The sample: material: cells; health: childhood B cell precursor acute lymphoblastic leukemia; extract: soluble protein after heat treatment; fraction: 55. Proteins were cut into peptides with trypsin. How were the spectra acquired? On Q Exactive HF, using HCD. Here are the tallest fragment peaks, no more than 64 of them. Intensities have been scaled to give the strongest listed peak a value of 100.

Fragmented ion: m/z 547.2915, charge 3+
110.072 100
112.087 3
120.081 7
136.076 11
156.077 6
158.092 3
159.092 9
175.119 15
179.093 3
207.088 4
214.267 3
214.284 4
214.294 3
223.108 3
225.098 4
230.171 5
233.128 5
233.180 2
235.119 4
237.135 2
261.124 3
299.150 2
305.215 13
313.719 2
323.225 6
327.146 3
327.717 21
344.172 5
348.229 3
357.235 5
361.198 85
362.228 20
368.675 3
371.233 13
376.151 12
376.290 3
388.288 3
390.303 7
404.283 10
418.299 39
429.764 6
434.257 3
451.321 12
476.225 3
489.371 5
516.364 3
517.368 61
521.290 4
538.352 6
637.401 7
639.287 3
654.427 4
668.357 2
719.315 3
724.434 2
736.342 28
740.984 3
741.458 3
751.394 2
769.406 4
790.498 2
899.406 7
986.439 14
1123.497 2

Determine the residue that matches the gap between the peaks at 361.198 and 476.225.
The interval measures 115.027 and matches aspartate (D), residue mass 115.027.

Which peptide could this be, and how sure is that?
(+304.21)-LVHSYPYDWR
Certainty: near certain, 99%

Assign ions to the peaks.
y1 +R (175.119), y2 +W (361.198), y3 +D (476.225), y4 +Y (639.287), y5 +P (736.342), y5++ (368.675), y6 +Y (899.406), y7 +S (986.439), y8 +H (1123.497), b1 +(+304.21)-L (418.299), b2 +V (517.368), b3 +H (654.427), b3++ (327.717), b4 +S (741.458), b4++ (371.233), y1-NH3 (158.092), y2-NH3 (344.172), y5-NH3 (719.315), b4-H2O++ (362.228), a1 (390.303), a2 (489.371), int HS-H2O (207.088), int HS (225.098), int YP-CO (233.128), int VH (237.135), int YP (261.124), int PYD (376.151), Imm-H (110.072), Imm-R-NH3 (112.087), Imm-Y (136.076), Imm-W (159.092), whole tag (305.215)

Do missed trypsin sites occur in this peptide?
No missed sites.